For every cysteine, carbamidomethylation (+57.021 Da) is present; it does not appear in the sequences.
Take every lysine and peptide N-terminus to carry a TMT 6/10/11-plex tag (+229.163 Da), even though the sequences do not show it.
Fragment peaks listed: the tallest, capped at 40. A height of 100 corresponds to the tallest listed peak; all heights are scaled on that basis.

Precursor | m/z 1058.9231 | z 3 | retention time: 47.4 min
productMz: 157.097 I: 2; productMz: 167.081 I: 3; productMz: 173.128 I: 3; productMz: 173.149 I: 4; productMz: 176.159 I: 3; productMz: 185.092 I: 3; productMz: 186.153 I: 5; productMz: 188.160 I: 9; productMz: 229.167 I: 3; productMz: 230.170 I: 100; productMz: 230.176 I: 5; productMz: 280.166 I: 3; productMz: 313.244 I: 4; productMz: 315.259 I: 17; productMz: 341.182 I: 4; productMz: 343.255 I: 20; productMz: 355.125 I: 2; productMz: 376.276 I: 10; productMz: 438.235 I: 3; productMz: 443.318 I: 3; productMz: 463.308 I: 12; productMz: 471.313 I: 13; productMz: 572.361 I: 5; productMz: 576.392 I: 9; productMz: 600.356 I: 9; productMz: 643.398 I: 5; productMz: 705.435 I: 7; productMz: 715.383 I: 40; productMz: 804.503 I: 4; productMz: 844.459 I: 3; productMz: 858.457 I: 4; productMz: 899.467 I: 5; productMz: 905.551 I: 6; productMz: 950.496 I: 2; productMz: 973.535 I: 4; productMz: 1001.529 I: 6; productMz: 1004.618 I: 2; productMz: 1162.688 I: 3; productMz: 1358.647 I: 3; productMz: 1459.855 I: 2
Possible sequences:
1) IQEDPSLCGEKPSISAVTVELSK [0.99]
Chemical formula: C130[13C]12H239N30[15N]3O45S | Precursor error: +0.4 ppm | Explained intensity: 82% | Bond coverage: 16 of 22 | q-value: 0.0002 | Protein's organism: Rattus norvegicus | Observed mass: 3173.747 Da | Stretches of unproven order: P5-S6, L7-E10, P12-S13, S15-A16
Assignments: 157.097 = int PS-CO; 167.081 = int PS-H2O; 185.092 = int PS; 230.170 = cleaved tag; 315.259 = a1; 343.255 = b1; 376.276 = y1; 443.318 = a2; 463.308 = y2; 471.313 = b2; 572.361 = a3; 576.392 = y3; 600.356 = b3; 705.435 = y4; 715.383 = b4; 804.503 = y5; 858.457 = b11(2+); 899.467 = b6; 905.551 = y6; 950.496 = b13(2+); 1004.618 = y7; 1162.688 = y9; 1358.647 = b10; 1459.855 = y12

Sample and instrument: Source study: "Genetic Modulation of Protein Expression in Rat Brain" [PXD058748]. Sample organism: Rattus norvegicus. Recorded for this sample: material: whole brain. The peptides result from digestion with trypsin. Spectra were acquired by HCD fragmentation; the instrument was Orbitrap Fusion.